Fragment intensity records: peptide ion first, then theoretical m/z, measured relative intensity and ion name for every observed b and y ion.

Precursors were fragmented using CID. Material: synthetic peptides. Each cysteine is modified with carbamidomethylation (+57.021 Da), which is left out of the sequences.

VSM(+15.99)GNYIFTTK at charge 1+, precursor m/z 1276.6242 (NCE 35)
391.165  40 = b4 / 496.277  999 = y4
505.208  100 = b5 / 609.361  450 = y5
668.271  70 = b6 / 772.424  410 = y6
781.355  280 = b7 / 886.467  220 = y7
928.423  360 = b8 / 943.488  410 = y8
1029.471  120 = b9 / 1090.524  360 = y9
1130.519  340 = b10 / 1177.556  320 = y10

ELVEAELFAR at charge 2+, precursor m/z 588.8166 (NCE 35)
175.119  60 = y1 / 243.134  170 = b2
246.156  370 = y2 / 342.202  140 = b3
393.224  869 = y3 / 418.219  60 = y7^2+
467.753  340 = y8^2+ / 471.245  100 = b4
506.309  769 = y4 / 524.295  370 = y9^2+
542.282  140 = b5 / 635.351  789 = y5
671.325  90 = b6 / 706.388  849 = y6
784.409  180 = b7 / 835.431  999 = y7
931.477  130 = b8 / 934.499  450 = y8
1002.514  60 = b9

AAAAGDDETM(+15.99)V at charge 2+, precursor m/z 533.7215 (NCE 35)
214.119  133 = b3 / 265.122  226 = y2
285.156  146 = b4 / 342.177  40 = b5
366.169  226 = y3 / 457.204  306 = b6
495.212  120 = y4 / 572.231  80 = b7
610.239  253 = y5 / 701.274  186 = b8
725.266  93 = y6 / 782.287  266 = y7
802.321  266 = b9 / 853.324  440 = y8
924.362  40 = y9 / 949.357  999 = b10

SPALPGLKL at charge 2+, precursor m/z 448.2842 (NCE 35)
185.092  90 = b2 / 256.129  250 = b3
260.197  50 = y2 / 264.181  50 = y5^2+
369.213  430 = b4 / 373.281  10 = y3
382.737  40 = b8^2+ / 404.768  260 = y8^2+
430.302  50 = y4 / 527.355  999 = y5
636.372  130 = b7 / 640.439  130 = y6
711.476  220 = y7 / 764.466  50 = b8